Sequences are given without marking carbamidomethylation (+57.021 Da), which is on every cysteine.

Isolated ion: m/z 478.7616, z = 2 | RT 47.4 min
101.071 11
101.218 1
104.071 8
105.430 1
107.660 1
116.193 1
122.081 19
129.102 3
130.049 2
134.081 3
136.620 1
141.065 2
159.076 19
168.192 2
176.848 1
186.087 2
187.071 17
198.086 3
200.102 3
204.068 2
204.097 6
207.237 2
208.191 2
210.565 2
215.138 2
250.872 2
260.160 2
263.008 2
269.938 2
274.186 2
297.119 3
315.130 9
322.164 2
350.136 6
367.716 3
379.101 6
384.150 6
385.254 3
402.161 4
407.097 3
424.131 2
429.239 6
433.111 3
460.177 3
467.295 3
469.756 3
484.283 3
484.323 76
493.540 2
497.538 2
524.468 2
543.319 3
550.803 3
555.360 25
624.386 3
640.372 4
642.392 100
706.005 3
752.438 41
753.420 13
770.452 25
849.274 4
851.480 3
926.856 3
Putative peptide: DAQSAPLRV (99%)
Modified residues: none | Chemical formula: C40H69N13O14 | Precursor error: -0.0 ppm | Neutral mass: 955.509 Da
Explained peaks: 101.071 = Q immonium | 159.076 = a2 | 187.071 = b2 | 200.102 = internal AQ | 274.186 = y2 | 297.119 = b3-H2O | 315.130 = b3 | 384.150 = b4-H2O | 402.161 = b4 | 467.295 = y4-NH3 | 469.756 = precursor-H2O^2 | 484.323 = y4 | 555.360 = y5 | 624.386 = y6-H2O | 642.392 = y6 | 752.438 = y7-H2O | 753.420 = y7-NH3 | 770.452 = y7

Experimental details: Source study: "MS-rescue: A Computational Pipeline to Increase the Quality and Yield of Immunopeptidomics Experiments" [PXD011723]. The origin of the sample is Homo sapiens. The sample: strain: Jurkat; material: cells; health: T-cell acute lymphoblastic leukemia; treatment: lysis with Triton X-100; dose: 0.113% (w/v); detergent concentration: high relative to critical micelle concentration; extract: HLA class I immunoprecipitation (W6/32); fraction: pooled even fractions. Undigested sample; no protease applied. Tandem mass spectra were obtained on Orbitrap Fusion Lumos.